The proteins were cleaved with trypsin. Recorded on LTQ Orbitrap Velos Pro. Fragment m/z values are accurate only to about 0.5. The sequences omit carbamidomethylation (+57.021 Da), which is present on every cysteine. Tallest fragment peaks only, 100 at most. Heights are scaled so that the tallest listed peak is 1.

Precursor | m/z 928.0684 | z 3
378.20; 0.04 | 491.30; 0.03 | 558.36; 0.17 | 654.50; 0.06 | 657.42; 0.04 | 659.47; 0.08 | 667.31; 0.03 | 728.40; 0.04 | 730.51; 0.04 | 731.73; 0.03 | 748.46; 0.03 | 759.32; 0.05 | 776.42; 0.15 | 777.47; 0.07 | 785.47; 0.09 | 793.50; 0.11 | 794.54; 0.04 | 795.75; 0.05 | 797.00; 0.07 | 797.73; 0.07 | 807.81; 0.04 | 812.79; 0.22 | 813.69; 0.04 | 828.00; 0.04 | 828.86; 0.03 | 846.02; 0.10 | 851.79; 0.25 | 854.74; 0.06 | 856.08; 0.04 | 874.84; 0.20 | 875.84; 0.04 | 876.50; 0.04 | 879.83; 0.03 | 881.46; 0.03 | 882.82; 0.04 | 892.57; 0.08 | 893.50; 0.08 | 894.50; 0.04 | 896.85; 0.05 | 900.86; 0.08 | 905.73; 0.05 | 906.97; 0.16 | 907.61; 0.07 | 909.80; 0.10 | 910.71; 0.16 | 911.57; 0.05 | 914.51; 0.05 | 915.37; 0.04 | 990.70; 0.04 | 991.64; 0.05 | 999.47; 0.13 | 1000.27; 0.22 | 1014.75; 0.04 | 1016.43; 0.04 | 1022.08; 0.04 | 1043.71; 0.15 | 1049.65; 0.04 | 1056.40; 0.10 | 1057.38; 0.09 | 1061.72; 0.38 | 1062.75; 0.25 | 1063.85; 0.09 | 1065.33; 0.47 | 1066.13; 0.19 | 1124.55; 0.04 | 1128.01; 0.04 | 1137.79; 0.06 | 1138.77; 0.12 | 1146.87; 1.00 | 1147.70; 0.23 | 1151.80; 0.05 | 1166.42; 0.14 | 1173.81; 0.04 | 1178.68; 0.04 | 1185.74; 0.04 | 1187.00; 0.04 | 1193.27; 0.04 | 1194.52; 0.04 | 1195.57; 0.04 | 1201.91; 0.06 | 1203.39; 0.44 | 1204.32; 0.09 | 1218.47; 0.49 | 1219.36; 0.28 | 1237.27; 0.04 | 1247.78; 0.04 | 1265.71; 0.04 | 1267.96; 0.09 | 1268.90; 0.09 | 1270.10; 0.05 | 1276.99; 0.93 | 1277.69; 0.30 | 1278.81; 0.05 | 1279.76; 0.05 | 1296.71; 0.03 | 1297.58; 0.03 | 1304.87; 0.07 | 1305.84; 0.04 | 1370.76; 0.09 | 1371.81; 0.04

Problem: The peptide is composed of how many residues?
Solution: It has 22 residues.

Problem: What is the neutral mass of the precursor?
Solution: First m/z − 1.00728, then × 3: 2781.183 Da.

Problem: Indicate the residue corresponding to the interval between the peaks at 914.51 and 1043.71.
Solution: The gap equals 129.20 and corresponds to glutamate (E), which has a residue mass of 129.04.

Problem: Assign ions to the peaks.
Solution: 657.42 [y5], 914.51 [y7], 1043.71 [y8], 1370.76 [y11], 828.00 [y13(2+)], 1065.33 [y17(2+)], 1146.87 [y18(2+)], 1203.39 [y19(2+)], 1276.99 [y20(2+)], 378.20 [b3], 491.30 [b4], 785.47 [y6 or b6], 999.47 [y16(2+) or b16(2+)], 1371.81 [y11 iso1]

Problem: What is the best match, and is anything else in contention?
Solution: TEFLYMNNDHFPTEEEQFEAYK
ID confidence: 0.99
Not ruled out: none close